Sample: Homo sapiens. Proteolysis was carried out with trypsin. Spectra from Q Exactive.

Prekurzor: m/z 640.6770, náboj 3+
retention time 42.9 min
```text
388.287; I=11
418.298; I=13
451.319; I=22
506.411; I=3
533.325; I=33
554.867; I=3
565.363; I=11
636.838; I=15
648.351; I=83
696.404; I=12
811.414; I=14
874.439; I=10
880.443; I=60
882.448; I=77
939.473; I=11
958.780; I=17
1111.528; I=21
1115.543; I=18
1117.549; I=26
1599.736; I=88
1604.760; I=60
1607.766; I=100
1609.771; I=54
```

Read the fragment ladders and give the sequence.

A neutral mass of 1919.009 Da follows from the precursor at m/z 640.6770 with charge 3+.

y fragments, read from the C-terminus, starting with one water and one proton (19.018):
y1 451.319: +432.301 = K(+304.21)
y2 565.363: +114.044 = N
y3 696.404: +131.041 = M
Gap between the last y ion and the whole peptide (MH+): 1223.61 = residues left unassigned

b series, reading in from the N-terminus, initial value a proton (1.007):
b1 418.298: +417.291 = L/I with the terminal +304.21
b2 533.325: +115.027 = D
b3 648.351: +115.026 = D
b4 811.414: +163.063 = Y
b5 939.473: +128.059 = Q

Joining the ladders at b 939.473 and y 696.404: 285.15 = maybe E + R, or V + W; order not shown

The steps fix [+304.2071]-LDDYQ{285.15}MNK[+304.2071], where a mass stands for residues that they leave open. L stands for leucine or isoleucine, which have the same mass.

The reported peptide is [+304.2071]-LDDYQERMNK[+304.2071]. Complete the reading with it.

The gap of 285.15 is ER, calculated 285.144.
Its calculated mass is 1919.007 Da, and the precursor gives 1919.009.

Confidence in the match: 0.99
Annotated peaks: 648.351 b3, 533.325 b2, 451.319 y1, 636.838 y7(2+), 811.414 b4, 418.298 b1, 696.404 y3, 939.473 b5, 565.363 y2